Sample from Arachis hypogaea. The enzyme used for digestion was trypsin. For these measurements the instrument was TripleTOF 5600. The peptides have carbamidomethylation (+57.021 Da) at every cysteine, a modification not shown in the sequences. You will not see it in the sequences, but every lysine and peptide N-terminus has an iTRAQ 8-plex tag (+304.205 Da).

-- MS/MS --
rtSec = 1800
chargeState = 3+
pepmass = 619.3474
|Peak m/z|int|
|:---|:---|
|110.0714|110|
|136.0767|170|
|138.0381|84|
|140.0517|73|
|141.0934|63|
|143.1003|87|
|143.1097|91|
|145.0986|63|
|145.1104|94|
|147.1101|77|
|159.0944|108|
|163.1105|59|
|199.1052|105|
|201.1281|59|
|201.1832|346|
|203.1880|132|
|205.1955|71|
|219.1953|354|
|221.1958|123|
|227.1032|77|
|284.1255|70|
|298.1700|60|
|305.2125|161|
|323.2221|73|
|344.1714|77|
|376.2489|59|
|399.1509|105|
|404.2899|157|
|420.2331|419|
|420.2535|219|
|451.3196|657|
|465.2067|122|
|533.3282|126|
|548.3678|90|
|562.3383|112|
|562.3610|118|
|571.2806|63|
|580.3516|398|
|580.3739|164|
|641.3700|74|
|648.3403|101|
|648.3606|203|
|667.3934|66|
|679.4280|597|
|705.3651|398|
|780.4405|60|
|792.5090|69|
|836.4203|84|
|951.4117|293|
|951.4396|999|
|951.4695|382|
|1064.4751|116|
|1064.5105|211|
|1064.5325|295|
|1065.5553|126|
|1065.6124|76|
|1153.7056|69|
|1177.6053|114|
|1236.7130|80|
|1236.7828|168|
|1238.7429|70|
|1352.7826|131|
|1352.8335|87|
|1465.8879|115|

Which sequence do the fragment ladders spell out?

Given a precursor m/z of 619.3474 and a charge of 3+, the neutral mass equals 1855.020 Da.

y ladder, read from the C-terminal end, beginning with water plus a proton (19.018):
y1 451.3196: +432.3018 = K(+304.21)
y2 580.3516: +129.0320 = E
y3 679.4280: +99.0764 = V
y4 792.5090: +113.0810 = L/I
Mass difference, last y ion to MH+: 1063.52 = an unread stretch

b series, reading in from the N-terminus, initial value a proton (1.007):
b1 420.2331: +419.2258 = D with the terminal +304.21
b2 533.3282: +113.0951 = L/I
b3 648.3606: +115.0324 = D
b4 705.3651: +57.0045 = G
b5 836.4203: +131.0552 = M
b6 951.4396: +115.0193 = D
b7 1064.5325: +113.0929 = L/I
b8 1177.6053: +113.0728 = L/I
Gap between the last b ion and the whole peptide (MH+, less water): 660.41 = an unread stretch

Sequence matched: DIDGMDLIVEK (theoretical mass 1855.022 Da). Telling L from I takes more than these masses.

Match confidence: 99%
Fragment assignments: intact tag (305.2125), b1 (420.2331), y1 (451.3196), b2 (533.3282), y2-H2O (562.3610), y2 (580.3516), b3 (648.3606), y3 (679.4280), b4 (705.3651), y4 (792.5090), b5 (836.4203), b6 (951.4396), b7 (1064.5325), b8 (1177.6053)